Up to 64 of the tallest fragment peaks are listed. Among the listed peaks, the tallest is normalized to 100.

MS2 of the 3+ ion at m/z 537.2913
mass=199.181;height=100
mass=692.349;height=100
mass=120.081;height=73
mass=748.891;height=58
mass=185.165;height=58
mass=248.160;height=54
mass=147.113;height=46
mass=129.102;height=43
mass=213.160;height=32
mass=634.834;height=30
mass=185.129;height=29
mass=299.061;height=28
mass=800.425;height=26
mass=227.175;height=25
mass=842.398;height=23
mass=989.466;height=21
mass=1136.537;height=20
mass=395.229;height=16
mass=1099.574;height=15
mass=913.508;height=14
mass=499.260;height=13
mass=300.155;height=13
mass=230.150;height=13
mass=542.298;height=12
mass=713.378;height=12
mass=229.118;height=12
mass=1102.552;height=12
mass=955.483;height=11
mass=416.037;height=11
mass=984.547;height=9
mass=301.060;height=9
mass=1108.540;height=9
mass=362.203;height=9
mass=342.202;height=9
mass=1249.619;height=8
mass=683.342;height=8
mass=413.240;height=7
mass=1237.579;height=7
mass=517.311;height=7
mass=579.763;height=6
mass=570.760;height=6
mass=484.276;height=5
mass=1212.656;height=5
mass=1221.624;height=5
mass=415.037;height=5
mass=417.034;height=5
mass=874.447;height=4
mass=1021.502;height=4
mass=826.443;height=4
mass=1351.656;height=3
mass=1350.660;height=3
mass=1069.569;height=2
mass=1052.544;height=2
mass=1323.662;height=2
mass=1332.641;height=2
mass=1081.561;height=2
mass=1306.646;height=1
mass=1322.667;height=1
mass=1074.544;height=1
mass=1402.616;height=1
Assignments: 147.113 y1 +K; 248.160 y2 +T; 395.229 y3 +F; 542.298 y4 +F; 1069.569 y8; 634.834 y10++ +AQ; 692.349 y11++ +D; 748.891 y12++ +L; 227.175 b2 +IL; 342.202 b3 +D; 413.240 b4 +A; 129.102 y1-H2O; 230.150 y2-H2O; 1052.544 y8-NH3; 683.342 y11-H2O++; 199.181 a2; 229.118 int LD; 300.155 int LDA; 120.081 imm F
Call: ILDAQRLEEFFTK
Match probability: 0.99
Molecular formula: C74H116N18O22
Theoretical neutral mass: 1608.8512 Da
Precursor error: +0.6 ppm
Intensity explained: 58%
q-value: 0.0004
Protein: DNA endonuclease RBBP8 (Rbbp8, Q80YR6)
Location: 50-62
Taxon: Mus musculus
Precursor neutral mass: 1608.852 Da

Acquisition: The analysed material came from Mus musculus. Proteolysis was carried out with trypsin. Data were collected with HCD fragmentation on Q Exactive HF-X.